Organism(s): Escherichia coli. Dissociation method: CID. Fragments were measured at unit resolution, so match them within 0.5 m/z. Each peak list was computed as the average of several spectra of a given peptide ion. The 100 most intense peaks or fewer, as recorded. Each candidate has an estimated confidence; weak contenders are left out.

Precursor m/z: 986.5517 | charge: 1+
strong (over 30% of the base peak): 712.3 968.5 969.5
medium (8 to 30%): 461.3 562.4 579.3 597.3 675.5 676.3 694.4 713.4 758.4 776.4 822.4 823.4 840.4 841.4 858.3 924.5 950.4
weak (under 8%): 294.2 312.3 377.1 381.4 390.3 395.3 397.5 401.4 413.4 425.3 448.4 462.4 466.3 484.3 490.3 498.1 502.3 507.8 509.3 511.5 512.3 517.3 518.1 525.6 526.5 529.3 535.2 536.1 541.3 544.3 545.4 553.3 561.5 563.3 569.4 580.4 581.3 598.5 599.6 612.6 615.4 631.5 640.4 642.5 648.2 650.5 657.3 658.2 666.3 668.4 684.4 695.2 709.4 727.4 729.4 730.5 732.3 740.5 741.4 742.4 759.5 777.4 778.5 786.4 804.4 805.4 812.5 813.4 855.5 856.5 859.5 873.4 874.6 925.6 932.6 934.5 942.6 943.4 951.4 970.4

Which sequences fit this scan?
LPTLTADQK [very strong, 99%]

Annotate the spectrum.
y4 at 461.3, y4 isotope at 462.4, y5 at 562.4, y5 isotope at 563.3, b6-H2O at 579.3, b6-H2O isotope at 580.4, b6 at 597.3, y6 at 675.5, b7-H2O at 694.4, b7 at 712.3, b7 isotope at 713.4, y7-H2O at 758.4, y7-H2O isotope at 759.5, y7 at 776.4, y7 isotope at 777.4, b8-H2O at 822.4, b8-H2O isotope at 823.4, b8 at 840.4, b8 isotope at 841.4, p-H2O at 968.5